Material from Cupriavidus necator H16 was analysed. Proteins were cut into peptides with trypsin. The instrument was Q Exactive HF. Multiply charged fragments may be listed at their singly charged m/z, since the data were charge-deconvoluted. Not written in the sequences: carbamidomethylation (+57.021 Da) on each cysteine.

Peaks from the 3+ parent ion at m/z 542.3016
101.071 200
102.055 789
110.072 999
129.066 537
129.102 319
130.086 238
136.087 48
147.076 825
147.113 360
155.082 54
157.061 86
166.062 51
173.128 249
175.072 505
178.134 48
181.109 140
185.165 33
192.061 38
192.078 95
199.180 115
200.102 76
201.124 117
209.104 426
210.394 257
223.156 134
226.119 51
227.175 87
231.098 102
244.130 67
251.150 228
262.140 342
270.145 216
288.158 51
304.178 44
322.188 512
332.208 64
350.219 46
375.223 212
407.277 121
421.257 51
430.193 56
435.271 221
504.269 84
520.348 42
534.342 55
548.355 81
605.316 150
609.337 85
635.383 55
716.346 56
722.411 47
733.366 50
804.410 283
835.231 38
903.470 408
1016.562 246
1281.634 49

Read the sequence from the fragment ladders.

The uncharged mass of the precursor at m/z 542.3016 (3+) is 1623.883 Da.

From the C-terminus, the y series, with water plus one proton (19.018) as its origin:
y1 147.113: +128.095 = K
y2 262.140: +115.027 = D
y3 375.223: +113.083 = L/I
y4 504.269: +129.046 = E
y5 605.316: +101.047 = T
y6 733.366: +128.050 = Q
y7 804.410: +71.044 = A
y8 903.470: +99.060 = V
y9 1016.562: +113.092 = L/I
How far from the last y ion to MH+? 608.33 = a gap (residues unknown)

b-ion ladder, read starting at the N-terminus, from a single proton (1.007):
b2 175.072: +174.065 = a gap consistent with S + S
b3 288.158: +113.086 = L/I
b 609.337: +321.179 = a gap (residues unknown)
b 722.411: +113.074 = L/I

These steps get as far as (174.065 Da)L(321.179 Da)LVAQTELDK, leaving the gaps open. I and L are not distinguished.

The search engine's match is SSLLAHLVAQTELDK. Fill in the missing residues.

174.065: SS, 174.064 by calculation
321.179: LAH, 321.180 by calculation
Total: 1623.883 Da calculated, 1623.883 Da from the precursor.

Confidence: 0.99
Peak labels:
- 101.071: imm Q
- 102.055: imm E
- 110.072: imm H
- 129.102: y1-H2O
- 130.086: y1-NH3
- 147.076: a2
- 147.113: y1
- 157.061: b2-H2O
- 173.128: int(SL-CO)
- 175.072: b2
- 181.109: int(AH-CO)
- 199.180: int(LL-CO)
- 200.102: int(AQ)
- 201.124: int(SL)
- 209.104: int(AH)
- 223.156: int(HL-CO)
- 227.175: int(LL)
- 231.098: int(TE)
- 244.130: y2-H2O
- 251.150: int(HL)
- 262.140: y2
- 270.145: b3-H2O
- 288.158: b3
- 322.188: int(LAH)
- 350.219: int(HLV)
- 375.223: y3
- 421.257: int(AHLV)
- 430.193: int(AQTE)
- 435.271: int(LLAH)
- 504.269: y4
- 605.316: y5
- 609.337: b6
- 716.346: y6-NH3
- 722.411: b7
- 733.366: y6
- 804.410: y7
- 903.470: y8
- 1016.562: y9